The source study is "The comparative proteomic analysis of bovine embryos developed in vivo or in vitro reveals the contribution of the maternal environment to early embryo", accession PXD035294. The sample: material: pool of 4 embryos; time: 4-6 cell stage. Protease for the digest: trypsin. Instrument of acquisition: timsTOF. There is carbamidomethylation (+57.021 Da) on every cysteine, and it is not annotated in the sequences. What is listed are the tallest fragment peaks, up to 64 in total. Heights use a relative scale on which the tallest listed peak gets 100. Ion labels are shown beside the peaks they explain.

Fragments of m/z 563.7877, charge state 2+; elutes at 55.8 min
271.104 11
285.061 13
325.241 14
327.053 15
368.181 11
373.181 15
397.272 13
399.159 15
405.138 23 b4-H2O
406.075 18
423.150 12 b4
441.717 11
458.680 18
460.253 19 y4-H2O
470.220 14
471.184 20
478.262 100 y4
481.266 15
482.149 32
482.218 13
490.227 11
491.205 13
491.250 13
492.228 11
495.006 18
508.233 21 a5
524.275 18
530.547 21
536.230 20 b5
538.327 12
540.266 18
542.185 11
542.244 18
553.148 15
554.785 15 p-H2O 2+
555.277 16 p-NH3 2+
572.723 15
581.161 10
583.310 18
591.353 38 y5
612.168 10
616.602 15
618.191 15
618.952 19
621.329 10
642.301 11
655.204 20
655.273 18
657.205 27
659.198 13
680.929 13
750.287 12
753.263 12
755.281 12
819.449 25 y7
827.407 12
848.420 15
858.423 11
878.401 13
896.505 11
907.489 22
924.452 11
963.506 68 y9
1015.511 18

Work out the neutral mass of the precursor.
It comes to 1125.561 Da, via (m/z − 1.00728) × 2.

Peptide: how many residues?
The peptide has 10 residues.

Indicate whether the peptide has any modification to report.
The answer is no.

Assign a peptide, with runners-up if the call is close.
1) YGSDIIPFSK (0.99)

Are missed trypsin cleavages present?
No missed cleavages.

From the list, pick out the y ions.
y4, y5, y7 and y9.

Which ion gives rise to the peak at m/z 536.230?
What appears at m/z 536.230 is b5, namely the first 5 residues (YGSDI), charge 1+.